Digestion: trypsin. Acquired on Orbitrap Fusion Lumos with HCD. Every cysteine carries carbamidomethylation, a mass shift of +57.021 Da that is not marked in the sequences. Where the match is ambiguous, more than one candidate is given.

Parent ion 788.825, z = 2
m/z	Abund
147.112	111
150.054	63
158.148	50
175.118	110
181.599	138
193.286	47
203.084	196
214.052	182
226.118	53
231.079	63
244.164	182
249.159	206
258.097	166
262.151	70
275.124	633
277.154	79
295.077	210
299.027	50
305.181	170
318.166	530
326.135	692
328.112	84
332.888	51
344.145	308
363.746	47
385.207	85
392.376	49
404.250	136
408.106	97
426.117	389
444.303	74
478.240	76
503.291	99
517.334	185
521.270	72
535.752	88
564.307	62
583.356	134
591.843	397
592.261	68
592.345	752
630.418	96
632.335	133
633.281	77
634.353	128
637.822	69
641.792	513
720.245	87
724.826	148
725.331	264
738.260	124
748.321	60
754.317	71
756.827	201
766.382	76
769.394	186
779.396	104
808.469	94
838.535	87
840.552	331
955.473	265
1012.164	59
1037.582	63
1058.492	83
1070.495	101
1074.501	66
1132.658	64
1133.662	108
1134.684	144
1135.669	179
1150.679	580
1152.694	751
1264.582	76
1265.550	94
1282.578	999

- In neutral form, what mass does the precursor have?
  Computed: 1575.635 Da. Method: (m/z − 1.00728) × 2.

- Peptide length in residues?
  12 residues in total.

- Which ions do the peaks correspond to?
  175.118 [y1 +R], 262.151 [y2 +S], 503.291 [y4 +QL], 632.335 [y5 +E], 769.394 [y6 +H], 955.473 [y7 +W], 478.240 [y7 2+], 1070.495 [y8 +D], 535.752 [y8 2+], 1282.578 [y10 +PD], 641.792 [y10 2+], 295.077 [b2 +M(+15.99)M(+15.99)], 1264.582 [y10-H2O], 1265.550 [y10-NH3], 633.281 [y10-NH3 2+], 231.079 [b2-CH4SO], 756.827 [p-CH4SO 2+], 328.112 [internal PDD]

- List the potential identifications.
  M(+15.99)M(+15.99)PDDWHEQLSR
Chance of being right: 0.99